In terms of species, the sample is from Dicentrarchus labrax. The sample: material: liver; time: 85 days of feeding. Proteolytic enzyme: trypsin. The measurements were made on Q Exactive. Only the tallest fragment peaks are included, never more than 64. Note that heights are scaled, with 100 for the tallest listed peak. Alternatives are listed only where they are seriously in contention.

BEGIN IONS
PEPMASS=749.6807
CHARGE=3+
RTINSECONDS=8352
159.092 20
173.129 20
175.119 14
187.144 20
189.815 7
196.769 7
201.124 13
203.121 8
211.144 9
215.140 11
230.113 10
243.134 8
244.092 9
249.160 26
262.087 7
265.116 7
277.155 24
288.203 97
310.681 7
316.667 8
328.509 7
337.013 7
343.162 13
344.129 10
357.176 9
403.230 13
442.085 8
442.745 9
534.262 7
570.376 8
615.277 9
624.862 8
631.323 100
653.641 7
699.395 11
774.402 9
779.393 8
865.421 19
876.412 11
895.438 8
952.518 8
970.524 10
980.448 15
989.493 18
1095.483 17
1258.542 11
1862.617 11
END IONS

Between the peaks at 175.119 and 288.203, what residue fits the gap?
Here the gap is 113.084, a match for leucine or isoleucine (L/I) with its residue mass of 113.084.

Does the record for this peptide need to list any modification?
No modifications to list.

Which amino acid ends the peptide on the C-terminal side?
Arginine, i.e. R.

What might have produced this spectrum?
1. YLEQVDQLYDDSFPMDIR, probability 99%

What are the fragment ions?
175.119 → y1
215.140 → int LE-CO
243.134 → int LE
244.092 → int DQ
249.160 → a2
277.155 → b2
288.203 → y2
343.162 → int QVD
344.129 → int PMD
357.176 → int EQV
403.230 → y3
631.323 → y5
865.421 → y7
876.412 → b7
980.448 → y8
989.493 → b8
1095.483 → y9
1258.542 → y10

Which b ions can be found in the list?
b2, b7 and b8.

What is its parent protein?
Signal transducer and activator of transcription (stat1a, A0A8C4GH99), residues 14 to 31.